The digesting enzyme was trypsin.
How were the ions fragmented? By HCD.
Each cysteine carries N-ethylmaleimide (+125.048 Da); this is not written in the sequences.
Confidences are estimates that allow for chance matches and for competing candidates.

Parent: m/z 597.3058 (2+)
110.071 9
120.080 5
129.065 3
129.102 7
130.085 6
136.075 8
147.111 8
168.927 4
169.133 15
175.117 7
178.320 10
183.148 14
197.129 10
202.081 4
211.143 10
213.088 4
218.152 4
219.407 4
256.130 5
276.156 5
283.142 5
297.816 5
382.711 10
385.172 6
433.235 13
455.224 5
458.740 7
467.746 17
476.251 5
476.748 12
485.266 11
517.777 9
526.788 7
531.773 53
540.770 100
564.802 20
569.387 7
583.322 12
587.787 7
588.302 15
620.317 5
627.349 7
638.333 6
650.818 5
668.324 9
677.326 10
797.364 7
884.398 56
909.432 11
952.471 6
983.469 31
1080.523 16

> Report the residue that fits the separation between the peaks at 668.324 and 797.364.
Gap 129.040: glutamate (E), residue mass 129.043.

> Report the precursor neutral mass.
1192.597 Da, obtained as 2 × (m/z − 1.00728).

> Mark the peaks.
147.111: y1 +K | 276.156: y2 +E | 668.324: y5 +TYQ | 797.364: y6 +E | 884.398: y7 +S | 983.469: y8 +V | 1080.523: y9 +P | 540.770: y9++ | 211.143: b2 +LP | 129.102: y1-H2O | 130.085: y1-NH3 | 183.148: a2 | 588.302: parent-H2O++ | 169.133: int PV-CO | 197.129: int PV | 136.075: imm. Y

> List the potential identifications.
1) LPVSETYQEK (almost certain, 99%)

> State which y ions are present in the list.
y1, y2, y5, y6, y7, y8 and y9.

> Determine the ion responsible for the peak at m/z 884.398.
What appears at m/z 884.398 is y7, namely the last 7 residues (SETYQEK), charge 1+.

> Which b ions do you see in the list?
b2.

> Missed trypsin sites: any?
Zero.